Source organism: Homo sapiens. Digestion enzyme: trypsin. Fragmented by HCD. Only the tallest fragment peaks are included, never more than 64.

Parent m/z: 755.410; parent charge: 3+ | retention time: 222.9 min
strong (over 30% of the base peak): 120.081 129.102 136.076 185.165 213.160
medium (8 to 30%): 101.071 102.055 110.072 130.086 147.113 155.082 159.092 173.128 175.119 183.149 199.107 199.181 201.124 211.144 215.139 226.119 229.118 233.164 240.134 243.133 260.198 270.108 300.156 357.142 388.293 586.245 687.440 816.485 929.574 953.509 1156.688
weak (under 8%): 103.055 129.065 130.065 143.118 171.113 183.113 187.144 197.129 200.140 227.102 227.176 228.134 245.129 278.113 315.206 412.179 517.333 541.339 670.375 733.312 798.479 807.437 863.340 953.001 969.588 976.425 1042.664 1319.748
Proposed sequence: VLFPGN(+0.98)STQYNILEGLEKLK
Confidence: tentative
Could also be: VLFPGNSTQ(+0.98)YNILEGLEKLK - tentative
Same sequence; the site is what is uncertain.
Fragment assignments, taking the likeliest candidate: 101.071 = Imm-Q; 102.055 = Imm-E; 120.081 = Imm-F; 129.102 = y1-H2O; 130.086 = y1-NH3; 136.076 = Imm-Y; 143.118 = internal-GL-CO; 147.113 = y1; 155.082 = internal-PG; 171.113 = internal-GL; 185.165 = a2; 199.181 = internal-IL-CO; 200.140 = internal-NI-CO; 213.160 = b2; 215.139 = internal-LE-CO; 227.176 = internal-IL; 228.134 = internal-NI; 243.133 = internal-LE; 245.129 = internal-FP; 260.198 = y2; 270.108 = internal-PGN(+0.98); 278.113 = internal-YN; 300.156 = internal-LEG; 357.142 = internal-PGN(+0.98)S; 388.293 = y3; 517.333 = y4; 586.245 = internal-PGN(+0.98)STQ; 687.440 = y6; 798.479 = y7-H2O; 816.485 = y7; 929.574 = y8; 953.001 = y17++; 953.509 = y17++ isotope; 1042.664 = y9; 1156.688 = y10; 1319.748 = y11